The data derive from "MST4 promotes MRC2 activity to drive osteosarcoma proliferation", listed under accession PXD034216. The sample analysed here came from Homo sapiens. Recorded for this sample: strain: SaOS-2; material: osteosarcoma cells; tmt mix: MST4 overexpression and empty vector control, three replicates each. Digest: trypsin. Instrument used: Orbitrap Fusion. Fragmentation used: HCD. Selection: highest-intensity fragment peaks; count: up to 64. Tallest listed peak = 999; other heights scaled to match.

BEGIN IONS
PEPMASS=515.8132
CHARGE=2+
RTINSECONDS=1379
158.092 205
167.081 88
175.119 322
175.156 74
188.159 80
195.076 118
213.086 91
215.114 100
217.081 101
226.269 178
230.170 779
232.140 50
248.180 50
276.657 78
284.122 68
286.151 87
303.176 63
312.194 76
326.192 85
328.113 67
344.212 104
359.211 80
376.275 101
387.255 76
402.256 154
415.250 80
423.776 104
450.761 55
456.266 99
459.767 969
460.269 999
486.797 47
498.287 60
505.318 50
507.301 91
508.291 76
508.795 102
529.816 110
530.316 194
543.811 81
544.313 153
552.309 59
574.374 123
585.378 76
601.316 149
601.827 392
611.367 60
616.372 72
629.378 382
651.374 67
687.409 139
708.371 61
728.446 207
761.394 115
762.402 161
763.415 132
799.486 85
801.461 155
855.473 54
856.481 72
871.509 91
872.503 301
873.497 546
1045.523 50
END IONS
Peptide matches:
1) [TMT6plex]-NATLVAGR [0.98]
Elemental formula: C41[13C]4H80N13[15N]O13
Calculated monoisotopic mass: 1029.6134 Da
Backbone bonds with an ion: 6 of 7
Protein: ATPase family AAA domain-containing protein 3A (ATAD3A, Q9NVI7)
Observed mass: 1029.612 Da
Peak assignments: 230.170 tag ion, 629.378 b4, 175.119 y1, 728.446 b5, 158.092 y1-NH3, 687.409 y7, 344.212 b1, 215.114 y2-NH3, 507.301 parent-NH3++, 286.151 y3-NH3, 799.486 b6, 415.250 b2, 387.255 a2, 616.372 y6, 303.176 y3, 498.287 b3-H2O, 611.367 b4-H2O, 232.140 y2